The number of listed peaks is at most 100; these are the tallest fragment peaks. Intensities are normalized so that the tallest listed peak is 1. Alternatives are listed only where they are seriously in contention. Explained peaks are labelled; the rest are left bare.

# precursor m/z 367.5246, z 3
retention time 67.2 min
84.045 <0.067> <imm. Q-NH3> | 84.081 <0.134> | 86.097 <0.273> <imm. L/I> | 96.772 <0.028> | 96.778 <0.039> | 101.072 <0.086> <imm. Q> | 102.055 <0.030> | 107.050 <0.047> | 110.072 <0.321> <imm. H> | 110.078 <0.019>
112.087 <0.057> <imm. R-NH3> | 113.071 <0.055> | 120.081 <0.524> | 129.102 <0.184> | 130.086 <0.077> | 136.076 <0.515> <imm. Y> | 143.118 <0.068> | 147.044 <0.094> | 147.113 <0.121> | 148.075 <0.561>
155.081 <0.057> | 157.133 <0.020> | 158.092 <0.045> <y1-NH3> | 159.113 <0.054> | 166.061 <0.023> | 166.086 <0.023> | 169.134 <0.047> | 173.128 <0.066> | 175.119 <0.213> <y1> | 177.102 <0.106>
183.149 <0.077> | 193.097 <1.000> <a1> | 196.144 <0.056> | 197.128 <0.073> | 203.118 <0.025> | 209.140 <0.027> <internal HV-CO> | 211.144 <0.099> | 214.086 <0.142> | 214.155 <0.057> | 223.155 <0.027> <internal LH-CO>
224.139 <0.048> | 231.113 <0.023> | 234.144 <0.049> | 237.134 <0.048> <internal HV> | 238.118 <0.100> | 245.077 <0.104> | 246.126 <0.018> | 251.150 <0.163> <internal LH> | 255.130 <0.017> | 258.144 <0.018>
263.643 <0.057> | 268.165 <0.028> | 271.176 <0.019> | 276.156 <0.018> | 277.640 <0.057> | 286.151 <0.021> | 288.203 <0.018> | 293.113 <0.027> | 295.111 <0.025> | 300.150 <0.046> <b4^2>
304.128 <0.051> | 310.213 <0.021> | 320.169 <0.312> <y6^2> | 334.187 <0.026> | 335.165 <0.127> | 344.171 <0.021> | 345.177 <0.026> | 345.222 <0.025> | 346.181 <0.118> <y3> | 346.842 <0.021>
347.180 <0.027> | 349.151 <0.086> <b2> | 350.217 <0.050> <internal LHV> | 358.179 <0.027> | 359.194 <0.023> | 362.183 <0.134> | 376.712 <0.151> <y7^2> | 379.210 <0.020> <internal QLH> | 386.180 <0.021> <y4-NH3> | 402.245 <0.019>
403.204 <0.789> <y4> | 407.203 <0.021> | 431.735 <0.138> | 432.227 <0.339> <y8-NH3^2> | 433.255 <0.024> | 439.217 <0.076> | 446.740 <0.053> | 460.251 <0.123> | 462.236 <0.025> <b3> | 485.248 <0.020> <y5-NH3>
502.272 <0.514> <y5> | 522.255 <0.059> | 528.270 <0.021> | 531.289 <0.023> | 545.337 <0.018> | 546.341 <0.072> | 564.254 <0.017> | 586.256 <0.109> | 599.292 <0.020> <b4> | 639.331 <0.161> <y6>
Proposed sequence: (cam)-YQLHVGGNR (moderate, 70%)
Observed mass: 1099.552 Da

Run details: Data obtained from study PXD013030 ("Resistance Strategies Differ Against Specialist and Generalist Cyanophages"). Sample conditions: organism: Synechococcus; treatment: cyanophage infection. Protein digestion was performed with trypsin. Instrument and fragmentation method: Q Exactive, HCD.